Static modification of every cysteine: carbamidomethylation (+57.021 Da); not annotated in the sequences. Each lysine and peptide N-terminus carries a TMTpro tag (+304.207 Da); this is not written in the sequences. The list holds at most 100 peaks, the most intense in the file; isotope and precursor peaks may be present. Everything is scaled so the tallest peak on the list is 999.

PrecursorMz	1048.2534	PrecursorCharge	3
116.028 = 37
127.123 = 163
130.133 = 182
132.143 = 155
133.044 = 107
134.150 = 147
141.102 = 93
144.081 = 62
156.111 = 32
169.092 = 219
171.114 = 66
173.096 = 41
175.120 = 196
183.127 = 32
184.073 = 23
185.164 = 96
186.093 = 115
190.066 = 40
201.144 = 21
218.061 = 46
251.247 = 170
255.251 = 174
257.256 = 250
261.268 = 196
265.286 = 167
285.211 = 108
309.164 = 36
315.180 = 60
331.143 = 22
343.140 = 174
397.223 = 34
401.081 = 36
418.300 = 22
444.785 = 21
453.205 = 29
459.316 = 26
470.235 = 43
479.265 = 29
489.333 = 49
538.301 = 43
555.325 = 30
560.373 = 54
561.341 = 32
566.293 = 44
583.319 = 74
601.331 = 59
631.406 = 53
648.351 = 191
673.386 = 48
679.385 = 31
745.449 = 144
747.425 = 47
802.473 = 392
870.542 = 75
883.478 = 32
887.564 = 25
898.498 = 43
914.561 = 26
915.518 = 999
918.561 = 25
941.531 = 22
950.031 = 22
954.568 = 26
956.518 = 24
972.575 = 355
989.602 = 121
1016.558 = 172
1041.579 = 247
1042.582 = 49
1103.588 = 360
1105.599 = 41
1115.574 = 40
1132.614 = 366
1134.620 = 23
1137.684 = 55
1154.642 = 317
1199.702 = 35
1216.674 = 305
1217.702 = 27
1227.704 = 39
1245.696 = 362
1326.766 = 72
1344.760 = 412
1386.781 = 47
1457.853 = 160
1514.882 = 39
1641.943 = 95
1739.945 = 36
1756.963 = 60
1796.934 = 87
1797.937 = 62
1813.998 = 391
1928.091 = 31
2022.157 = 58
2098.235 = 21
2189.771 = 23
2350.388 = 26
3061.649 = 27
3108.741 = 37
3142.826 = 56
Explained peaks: 127.123 = reporter ion, 130.133 = reporter ion, 132.143 = reporter ion, 133.044 = imm C(cam), 134.150 = reporter ion, 171.114 = internal GI, 175.120 = y1, 190.066 = internal GC-CO, 201.144 = y3²⁺, 218.061 = internal GC, 331.143 = internal IGC, 418.300 = b1, 489.333 = b2, 560.373 = b3, 631.406 = b4, 648.351 = y5, 745.449 = b5, 747.425 = y6, 802.473 = b6, 898.498 = y8-NH3, 915.518 = y8, 954.568 = b8-H2O, 972.575 = b8, 1016.558 = y9, 1103.588 = y10, 1105.599 = y21-H2O²⁺, 1115.574 = b9-NH3, 1132.614 = b9, 1216.674 = y11, 1217.702 = a10, 1227.704 = b10-H2O, 1245.696 = b10, 1326.766 = b11-H2O, 1344.760 = b11, 1386.781 = y13, 1457.853 = b12, 1514.882 = b13, 1739.945 = b15-NH3, 1756.963 = b15, 1796.934 = b16-NH3, 1797.937 = b16-NH3 13C, 1813.998 = b16, 2022.157 = b18-H2O
Top candidate: IAAANGIGCLVIGQNGILSTPAVSCIIR, probability 99%
Modifications: only the fixed ones
Molecular formula: C130[13C]7H237N37[15N]2O40S2
Calculated mass: 3141.7327 Da
Precursor mass error: +1.8 ppm
Explained intensity: 62%
Cleavages seen: 22 of 27
From protein: Phosphoglucomutase-1 (Pgm1, A0A8C2N9R4)
Taxon: Cricetulus griseus
Precursor neutral mass: 3141.738 Da
Stretches of unproven order: I7-G8, Q14-N15, P21-A22, S24-C25

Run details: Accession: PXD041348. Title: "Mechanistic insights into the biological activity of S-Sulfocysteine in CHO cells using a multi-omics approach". In terms of species, the sample is from Cricetulus griseus. Sample details: run type: fraction series; strain: CHO-K1 GS; material: cells; extract: tryptic peptides, high pH reversed-phase fraction; fraction: fraction 4. The protease here was trypsin. Acquired on timsTOF Pro.